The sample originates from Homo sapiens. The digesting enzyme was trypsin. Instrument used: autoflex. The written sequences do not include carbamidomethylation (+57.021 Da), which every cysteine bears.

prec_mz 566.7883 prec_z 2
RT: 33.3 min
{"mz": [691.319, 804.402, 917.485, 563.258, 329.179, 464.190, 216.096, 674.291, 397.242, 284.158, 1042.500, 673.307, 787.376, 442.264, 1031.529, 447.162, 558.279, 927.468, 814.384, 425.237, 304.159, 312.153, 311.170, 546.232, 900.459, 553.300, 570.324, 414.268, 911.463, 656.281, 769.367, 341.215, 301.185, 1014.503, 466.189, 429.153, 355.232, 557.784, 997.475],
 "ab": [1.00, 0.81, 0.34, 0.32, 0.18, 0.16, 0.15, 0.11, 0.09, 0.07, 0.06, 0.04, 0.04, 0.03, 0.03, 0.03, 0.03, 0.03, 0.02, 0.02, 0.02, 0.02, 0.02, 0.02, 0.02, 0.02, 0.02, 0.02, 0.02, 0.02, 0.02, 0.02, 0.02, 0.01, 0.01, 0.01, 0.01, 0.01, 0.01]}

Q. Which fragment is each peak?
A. [(691.319, "y5"), (804.402, "y6"), (917.485, "y7"), (563.258, "y4"), (329.179, "b3"), (464.190, "y3"), (216.096, "b2"), (674.291, "y5-NH3"), (673.307, "y5-H2O"), (787.376, "y6-NH3"), (442.264, "b4"), (1031.529, "y8"), (447.162, "y3-NH3"), (558.279, "parent-NH3 2+"), (425.237, "b4-NH3"), (304.159, "y2"), (312.153, "b3-NH3"), (311.170, "b3-H2O"), (546.232, "y4-NH3"), (900.459, "y7-NH3"), (553.300, "b5-NH3"), (570.324, "b5"), (414.268, "a4"), (341.215, "internal NLL"), (301.185, "a3"), (1014.503, "y8-NH3"), (355.232, "internal LLQ"), (557.784, "parent-H2O 2+")]

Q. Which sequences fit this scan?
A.
1) TNLLQVCER - 0.99

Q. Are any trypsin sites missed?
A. None present.

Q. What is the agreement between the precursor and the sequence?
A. The calculated m/z equals 566.7926; accordingly, the error equals -7.6 ppm.